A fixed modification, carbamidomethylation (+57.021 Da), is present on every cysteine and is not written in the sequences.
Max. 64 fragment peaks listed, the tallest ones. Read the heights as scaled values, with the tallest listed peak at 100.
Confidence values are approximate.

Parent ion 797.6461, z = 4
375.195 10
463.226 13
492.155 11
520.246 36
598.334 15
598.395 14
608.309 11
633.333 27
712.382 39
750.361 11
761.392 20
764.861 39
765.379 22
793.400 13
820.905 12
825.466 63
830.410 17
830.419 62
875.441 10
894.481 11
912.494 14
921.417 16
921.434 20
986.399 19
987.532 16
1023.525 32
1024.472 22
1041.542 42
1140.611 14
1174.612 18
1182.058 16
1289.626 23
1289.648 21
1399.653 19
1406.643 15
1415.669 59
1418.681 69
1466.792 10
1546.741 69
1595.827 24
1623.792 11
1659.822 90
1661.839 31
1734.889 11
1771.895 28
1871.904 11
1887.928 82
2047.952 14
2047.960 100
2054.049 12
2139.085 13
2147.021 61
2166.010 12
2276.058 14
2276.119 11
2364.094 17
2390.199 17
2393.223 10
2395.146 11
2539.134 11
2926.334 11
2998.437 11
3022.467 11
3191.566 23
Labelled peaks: 2047.960 y17; 1659.822 y14; 1887.928 y16; 1546.741 y13; 1418.681 y12; 825.466 b7; 2147.021 y18; 1415.669 b12; 1041.542 b9; 712.382 b6; 764.861 y13-H2O++; 1023.525 b9-H2O; 1289.626 y11; 1024.472 y17++; 1174.612 y10; 830.410 y14++; 1182.058 y20++; 598.334 b5; 1140.611 b10; 2276.058 y19; 912.494 b8; 793.400 precursor-NH3++++; 894.481 b8-H2O; 1623.792 b14-H2O; 875.441 y7
Proposed sequence: VHTLFNISEVCDILQEN[+0.9840]GELTENEVKR
Certainty: 98%
Elemental formula: C136H219N37O49S; Monoisotopic mass: 3186.5503 Da; Intensity explained: 58%; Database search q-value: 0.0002; Observed mass: 3186.555 Da

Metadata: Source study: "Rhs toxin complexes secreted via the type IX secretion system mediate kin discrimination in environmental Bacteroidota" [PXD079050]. Derived from Chryseobacterium nematophagum. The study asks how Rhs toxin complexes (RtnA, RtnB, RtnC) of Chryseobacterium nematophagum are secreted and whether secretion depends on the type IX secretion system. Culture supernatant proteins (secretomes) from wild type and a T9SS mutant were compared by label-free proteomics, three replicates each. Sample details: material: culture supernatant (secreted proteins); time: overnight culture; extract: TCA precipitation. Proteolytic enzyme: trypsin. The mass spectrometer was timsTOF HT.